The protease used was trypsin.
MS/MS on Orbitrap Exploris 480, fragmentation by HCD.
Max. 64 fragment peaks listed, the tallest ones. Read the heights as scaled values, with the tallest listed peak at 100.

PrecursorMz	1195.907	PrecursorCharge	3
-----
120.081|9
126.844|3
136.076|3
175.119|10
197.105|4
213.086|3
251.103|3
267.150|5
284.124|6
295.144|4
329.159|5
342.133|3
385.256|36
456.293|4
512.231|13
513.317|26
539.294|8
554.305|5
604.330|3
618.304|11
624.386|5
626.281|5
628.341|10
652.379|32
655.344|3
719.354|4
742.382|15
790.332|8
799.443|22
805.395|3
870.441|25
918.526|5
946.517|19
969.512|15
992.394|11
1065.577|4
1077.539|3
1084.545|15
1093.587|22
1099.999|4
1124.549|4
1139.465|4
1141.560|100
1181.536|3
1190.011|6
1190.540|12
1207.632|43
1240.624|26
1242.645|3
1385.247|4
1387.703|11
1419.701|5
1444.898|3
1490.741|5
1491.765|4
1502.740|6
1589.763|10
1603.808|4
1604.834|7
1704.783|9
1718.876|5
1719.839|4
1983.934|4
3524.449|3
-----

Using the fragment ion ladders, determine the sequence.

Neutral mass 3584.699 Da (precursor m/z 1195.907, 3+).

y ions: C-terminus first, starting mass water plus a proton (19.018):
y1 175.119: +156.101 = R
y3 385.256: +210.137 = a gap that fits L/I + P (order open)
y4 456.293: +71.037 = A
y5 513.317: +57.024 = G
y6 628.341: +115.024 = D
y7 742.382: +114.041 = N
y8 870.441: +128.059 = Q
y9 969.512: +99.071 = V
y10 1084.545: +115.033 = D
y11 1141.560: +57.015 = G
y12 1240.624: +99.064 = V
y13 1387.703: +147.079 = F
y14 1502.740: +115.037 = D
y15 1589.763: +87.023 = S
y16 1704.783: +115.020 = D
Step from the final y ion to the whole peptide (MH+): 1880.92 = a stretch of undetermined residues

b series (read from the N-terminus; start 1.007, a proton):
b(n) 329.159: +328.152 = a stretch of undetermined residues
b(n) 539.294: +210.135 = a gap that fits L/I + P (order open)
b(n) 652.379: +113.085 = L/I
b(n) 799.443: +147.064 = F
b(n) 946.517: +147.074 = F
b(n) 1093.587: +147.070 = F
b(n) 1207.632: +114.045 = N
b(n) 1419.701: +212.069 = a gap that fits D + P (order open)
b(n) 1490.741: +71.040 = A
b(n) 1603.808: +113.067 = L/I

Joining the ladders at b 1603.808 and y 1704.783: 278.12 = a gap that fits F + M (order open)

Partial sequence: <gap 328.152><gap 210.135>LFFFN<gap 212.069>AL<gap 278.12>DSDFVGDVQNDGA<gap 210.137>R. Mass does not tell L from I, so L stands for either.

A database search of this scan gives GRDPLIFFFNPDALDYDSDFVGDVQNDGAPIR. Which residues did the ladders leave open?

Gap 328.152 -> GRD (328.150)
Gap 210.135 -> PL (210.137)
Gap 212.069 -> PD (212.080)
Gap 278.12 -> DY (278.090)
Gap 210.137 -> PI (210.137)
The peptide's calculated mass is 3584.685 Da.

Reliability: 99%
What each peak is: y11 at 1141.560; b10 at 1207.632; y3 at 385.256; b6 at 652.379; y5 at 513.317; y12 at 1240.624; y8 at 870.441; b7 at 799.443; b9 at 1093.587; b8 at 946.517; y9 at 969.512; y10 at 1084.545; y7 at 742.382; y13 at 1387.703; y6 at 628.341; y1 at 175.119; y15 at 1589.763; imm(F) at 120.081; y16 at 1704.783; b5 at 539.294; PDA internal at 284.124; y14 at 1502.740; b12 at 1419.701; b15 at 1718.876; b13 at 1490.741; b3 at 329.159; a6 at 624.386; a8 at 918.526; FF-CO internal at 267.150; FF internal at 295.144; b14 at 1603.808; y4 at 456.293; b2-NH3 at 197.105; b19^2+ at 1099.999; y11-NH3 at 1124.549; DP internal at 213.086; y22-NH3^2+ at 1181.536; imm(Y) at 136.076